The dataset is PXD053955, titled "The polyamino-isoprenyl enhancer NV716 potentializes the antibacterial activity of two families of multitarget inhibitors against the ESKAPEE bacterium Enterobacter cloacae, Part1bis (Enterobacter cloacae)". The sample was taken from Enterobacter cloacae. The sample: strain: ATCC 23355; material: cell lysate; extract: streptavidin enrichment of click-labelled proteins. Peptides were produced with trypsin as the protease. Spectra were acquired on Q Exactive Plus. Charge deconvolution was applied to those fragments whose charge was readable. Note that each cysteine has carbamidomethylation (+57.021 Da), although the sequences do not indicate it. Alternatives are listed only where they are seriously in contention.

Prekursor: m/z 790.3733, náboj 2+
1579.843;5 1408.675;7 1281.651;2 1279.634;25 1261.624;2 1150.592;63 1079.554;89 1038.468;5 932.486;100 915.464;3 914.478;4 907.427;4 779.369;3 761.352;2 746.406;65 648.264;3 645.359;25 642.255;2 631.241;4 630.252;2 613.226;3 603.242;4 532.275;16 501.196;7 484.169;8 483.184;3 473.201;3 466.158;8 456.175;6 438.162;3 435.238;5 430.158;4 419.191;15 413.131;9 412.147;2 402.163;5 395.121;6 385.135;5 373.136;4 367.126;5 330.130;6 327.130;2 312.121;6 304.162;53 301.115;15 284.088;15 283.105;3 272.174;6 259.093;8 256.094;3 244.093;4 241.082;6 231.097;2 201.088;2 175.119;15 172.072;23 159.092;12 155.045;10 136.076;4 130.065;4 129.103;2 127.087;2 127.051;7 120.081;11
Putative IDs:
1. GNEEAFWTLLDER (prob. 0.99)
Modifications: none; Chemical formula: C70H102N18O24; Calculated monoisotopic mass: 1578.7314 Da; Precursor mass error: +0.4 ppm; Intensity explained: 87%; Cleavages seen: 11 of 12; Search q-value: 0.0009; Organism: Enterobacter cloacae; Order taken from the database: G1-N2
Ion assignments: 175.119 -> y(1) +R; 304.162 -> y(2) +E; 419.191 -> y(3) +D; 532.275 -> y(4) +L; 645.359 -> y(5) +L; 746.406 -> y(6) +T; 932.486 -> y(7) +W; 1079.554 -> y(8) +F; 1150.592 -> y(9) +A; 1279.634 -> y(10) +E; 1408.675 -> y(11) +E; 172.072 -> b(2) +GN; 301.115 -> b(3) +E; 430.158 -> b(4) +E; 501.196 -> b(5) +A; 648.264 -> b(6) +F; 402.163 -> y(3)-NH3; 914.478 -> y(7)-H2O; 915.464 -> y(7)-NH3; 1261.624 -> y(10)-H2O; 155.045 -> b(2)-NH3; 283.105 -> b(3)-H2O; 284.088 -> b(3)-NH3; 412.147 -> b(4)-H2O; 413.131 -> b(4)-NH3; 483.184 -> b(5)-H2O; 484.169 -> b(5)-NH3; 630.252 -> b(6)-H2O; 631.241 -> b(6)-NH3; 473.201 -> a(5); 201.088 -> int EA; 231.097 -> int EE-CO; 241.082 -> int EE-H2O; 244.093 -> int NE; 259.093 -> int EE; 312.121 -> int EEA-H2O; 330.130 -> int EEA; 373.136 -> int NEE; 120.081 -> immonium F; 159.092 -> immonium W